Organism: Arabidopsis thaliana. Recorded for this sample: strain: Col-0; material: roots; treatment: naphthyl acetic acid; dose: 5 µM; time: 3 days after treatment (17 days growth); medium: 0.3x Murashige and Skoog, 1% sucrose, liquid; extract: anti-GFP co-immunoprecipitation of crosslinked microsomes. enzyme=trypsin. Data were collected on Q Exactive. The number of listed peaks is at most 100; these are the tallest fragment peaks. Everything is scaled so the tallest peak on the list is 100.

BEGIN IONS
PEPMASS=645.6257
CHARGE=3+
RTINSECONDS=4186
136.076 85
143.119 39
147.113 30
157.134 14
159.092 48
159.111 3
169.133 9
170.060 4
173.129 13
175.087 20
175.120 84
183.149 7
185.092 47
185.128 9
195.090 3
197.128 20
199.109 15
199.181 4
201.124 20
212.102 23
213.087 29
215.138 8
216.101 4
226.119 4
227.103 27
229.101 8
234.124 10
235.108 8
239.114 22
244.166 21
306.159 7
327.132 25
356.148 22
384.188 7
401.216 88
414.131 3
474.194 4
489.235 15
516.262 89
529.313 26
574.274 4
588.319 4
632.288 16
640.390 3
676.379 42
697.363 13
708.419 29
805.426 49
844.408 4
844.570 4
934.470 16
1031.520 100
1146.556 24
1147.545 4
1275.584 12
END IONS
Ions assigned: 175.120: y1, 401.216: y3, 529.313: y4, 676.379: y5, 805.426: y6, 934.470: y7, 1031.520: y8, 516.262: y8++, 1146.556: y9, 1275.584: y10, 213.087: b2, 327.132: b3, 474.194: b4, 384.188: y3-NH3, 185.092: a2, 199.109: internal PE-CO, 212.102: internal PN, 227.103: internal PE, 356.148: internal PEE, 159.092: Imm-W
Best candidate: DPNFWEDPEEFKPER
Reliability: 99%
Mass error: +3.6 ppm; Intensity explained: 62%; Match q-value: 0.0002; Observed mass: 1933.855 Da